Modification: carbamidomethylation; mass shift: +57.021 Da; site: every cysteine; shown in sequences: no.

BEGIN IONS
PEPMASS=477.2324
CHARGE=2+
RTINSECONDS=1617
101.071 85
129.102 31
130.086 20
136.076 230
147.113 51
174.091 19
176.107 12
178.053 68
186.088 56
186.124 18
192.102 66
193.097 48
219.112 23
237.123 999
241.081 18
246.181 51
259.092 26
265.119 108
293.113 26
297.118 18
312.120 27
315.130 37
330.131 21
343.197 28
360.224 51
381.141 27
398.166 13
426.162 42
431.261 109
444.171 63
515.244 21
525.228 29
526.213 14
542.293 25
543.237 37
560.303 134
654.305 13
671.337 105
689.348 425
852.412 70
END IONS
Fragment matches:
- y1 +K, 147.11
- y2 +V, 246.18
- y3 +N, 360.22
- y4 +A, 431.26
- y5 +E, 560.30
- y6 +E, 689.35
- y7 +Y, 852.41
- b2 +TY, 265.12
- y1-H2O, 129.10
- y1-NH3, 130.09
- y3-NH3, 343.20
- y5-H2O, 542.29
- y6-H2O, 671.34
- a2, 237.12
- int. AN, 186.09
- int. EE-H2O, 241.08
- int. EE, 259.09
- int. YE, 293.11
- int. EAN-H2O, 297.12
- int. EEA-H2O, 312.12
- int. EAN, 315.13
- int. EEA, 330.13
- int. EEAN, 444.17
- Imm-Y, 136.08
Potential peptides:
- TYEEANVK | 99%
Modifications: none
Calculated mass: 952.4502 Da
Precursor mass error: +0.1 ppm
Share of listed intensity explained: 84%
Cleavages seen: 7 of 7
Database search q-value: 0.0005
Measured neutral mass: 952.450 Da
Order not fixed by the main ion series: none

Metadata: Proteins were digested with trypsin. Instrument: Q Exactive (fragmentation by HCD).